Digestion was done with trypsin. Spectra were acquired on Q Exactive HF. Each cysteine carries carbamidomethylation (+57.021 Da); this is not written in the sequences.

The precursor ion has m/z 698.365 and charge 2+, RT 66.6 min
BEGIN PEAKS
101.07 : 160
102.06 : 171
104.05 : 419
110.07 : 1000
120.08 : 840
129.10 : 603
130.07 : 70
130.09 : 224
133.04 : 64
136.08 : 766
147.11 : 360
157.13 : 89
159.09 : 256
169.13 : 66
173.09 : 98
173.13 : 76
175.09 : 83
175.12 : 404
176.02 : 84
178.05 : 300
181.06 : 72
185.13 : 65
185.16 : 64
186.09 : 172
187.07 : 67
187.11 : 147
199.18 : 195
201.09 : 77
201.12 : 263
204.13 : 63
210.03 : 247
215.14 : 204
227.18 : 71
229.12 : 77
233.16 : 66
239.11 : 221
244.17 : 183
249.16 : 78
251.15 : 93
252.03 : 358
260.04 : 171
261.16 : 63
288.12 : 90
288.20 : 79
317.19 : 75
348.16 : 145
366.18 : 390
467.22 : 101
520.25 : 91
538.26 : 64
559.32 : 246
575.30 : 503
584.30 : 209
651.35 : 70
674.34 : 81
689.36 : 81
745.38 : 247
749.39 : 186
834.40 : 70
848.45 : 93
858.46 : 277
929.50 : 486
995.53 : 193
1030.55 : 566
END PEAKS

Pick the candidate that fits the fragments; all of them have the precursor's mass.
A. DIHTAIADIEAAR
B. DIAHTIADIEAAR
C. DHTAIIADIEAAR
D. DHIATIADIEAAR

A (DIHTAIADIEAAR).

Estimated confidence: high, 99%
Annotated peaks: 110.07 is immonium H, 1030.55 is y10, 575.30 is y11-H2O++, 929.50 is y9, 175.12 is y1, 366.18 is b3, 858.46 is y8, 201.12 is a2, 745.38 is y7, 559.32 is y5, 584.30 is y11++, 102.06 is immonium E, 348.16 is b3-H2O, 467.22 is b4, 520.25 is b5-H2O, 689.36 is p-H2O++, 674.34 is y6, 229.12 is b2, 317.19 is y3, 651.35 is b6, 538.26 is b5